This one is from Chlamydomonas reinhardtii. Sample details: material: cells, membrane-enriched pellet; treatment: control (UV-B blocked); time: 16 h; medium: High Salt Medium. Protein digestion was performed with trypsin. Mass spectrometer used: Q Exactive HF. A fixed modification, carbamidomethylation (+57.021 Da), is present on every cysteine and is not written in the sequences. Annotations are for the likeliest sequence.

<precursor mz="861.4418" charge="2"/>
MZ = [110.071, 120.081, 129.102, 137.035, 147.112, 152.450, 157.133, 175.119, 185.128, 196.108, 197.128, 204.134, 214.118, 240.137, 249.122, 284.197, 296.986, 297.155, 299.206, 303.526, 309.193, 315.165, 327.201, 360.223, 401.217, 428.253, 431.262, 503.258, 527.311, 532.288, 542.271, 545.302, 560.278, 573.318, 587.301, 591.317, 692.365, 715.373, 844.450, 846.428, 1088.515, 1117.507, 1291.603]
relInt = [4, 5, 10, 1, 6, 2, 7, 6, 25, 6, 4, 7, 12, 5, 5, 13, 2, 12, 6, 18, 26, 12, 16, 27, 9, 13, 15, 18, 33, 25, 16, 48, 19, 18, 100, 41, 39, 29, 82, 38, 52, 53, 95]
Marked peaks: 147.112 (y1) | 587.301 (y5) | 1291.603 (y11) | 185.128 (b2) | 284.197 (b3) | 431.262 (b4) | 129.102 (y1-H2O) | 157.133 (a2) | 120.081 (immonium F)
Peptide: ALVFTIDCSKPVEDK [probable]
PTMs: only the fixed ones
Molecular formula: C76H124N18O25S
Monoisotopic mass: 1720.8706 Da
Bonds covered: 5 of 14
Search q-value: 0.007
From protein: Large ribosomal subunit protein eL22 (CHLRE_07g357850v5, A8JI94)
Organism: Chlamydomonas reinhardtii
Measured neutral mass: 1720.869 Da
Stretches of unproven order: A1-L2, T5-K10, P11-D14